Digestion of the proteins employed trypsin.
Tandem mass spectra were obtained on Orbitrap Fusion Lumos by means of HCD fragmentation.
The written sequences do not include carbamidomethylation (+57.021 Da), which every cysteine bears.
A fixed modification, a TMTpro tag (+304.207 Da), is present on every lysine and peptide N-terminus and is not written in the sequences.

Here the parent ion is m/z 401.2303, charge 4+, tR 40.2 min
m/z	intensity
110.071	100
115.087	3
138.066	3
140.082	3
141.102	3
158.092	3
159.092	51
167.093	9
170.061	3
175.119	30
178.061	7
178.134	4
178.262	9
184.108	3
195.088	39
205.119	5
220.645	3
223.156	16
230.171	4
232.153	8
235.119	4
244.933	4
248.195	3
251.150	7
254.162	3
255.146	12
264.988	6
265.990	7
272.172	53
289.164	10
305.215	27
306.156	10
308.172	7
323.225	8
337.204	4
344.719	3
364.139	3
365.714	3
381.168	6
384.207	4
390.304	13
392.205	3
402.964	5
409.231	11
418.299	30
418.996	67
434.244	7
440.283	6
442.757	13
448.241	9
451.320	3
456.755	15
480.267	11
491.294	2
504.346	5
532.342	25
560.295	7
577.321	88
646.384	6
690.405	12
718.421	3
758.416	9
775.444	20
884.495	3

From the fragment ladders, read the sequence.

The neutral mass calculated from the precursor m/z 401.2303 and charge 4+ is 1600.892 Da.

y series, C-terminal residue first, counted from water plus a proton (19.018):
y1 175.119: +156.101 = R
y2 272.172: +97.053 = P
y3 409.231: +137.059 = H
y4 480.267: +71.036 = A
y5 577.321: +97.054 = P
y6 690.405: +113.084 = L/I
Remainder from the last y ion to MH+: 911.49 = a gap, left open

With a proton (1.007) as the starting point, the b ladder from the N-terminus reads:
b1 418.299: +417.292 = L/I with the terminal +304.21
b2 532.342: +114.043 = N
b3 718.421: +186.079 = W
b4 775.444: +57.023 = G

Given the precursor mass, the b ion at 775.444 and the y ion at 690.405 break bonds that are 137.06 apart: H

The matching peptide is LNWGHIPAHPR; 1600.891 Da is its calculated mass. These steps cannot tell L from I.

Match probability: 0.99
Interpreted peaks: H immonium = 110.071; y1-NH3 = 158.092; W immonium = 159.092; internal GH-CO = 167.093; y1 = 175.119; internal GH = 195.088; y3^2 = 205.119; internal HI-CO = 223.156; internal HP = 235.119; internal HI = 251.150; y2-H2O = 254.162; y2-NH3 = 255.146; y2 = 272.172; y5^2 = 289.164; cleaved tag = 305.215; internal PAH = 306.156; internal GHI = 308.172; internal WGH = 381.168; a1 = 390.304; y3-NH3 = 392.205; y3 = 409.231; b1 = 418.299; b5-NH3^2 = 448.241; b5^2 = 456.755; y4 = 480.267; a2 = 504.346; b2 = 532.342; y5-NH3 = 560.295; y5 = 577.321; y6 = 690.405; b3 = 718.421; b4-NH3 = 758.416; b4 = 775.444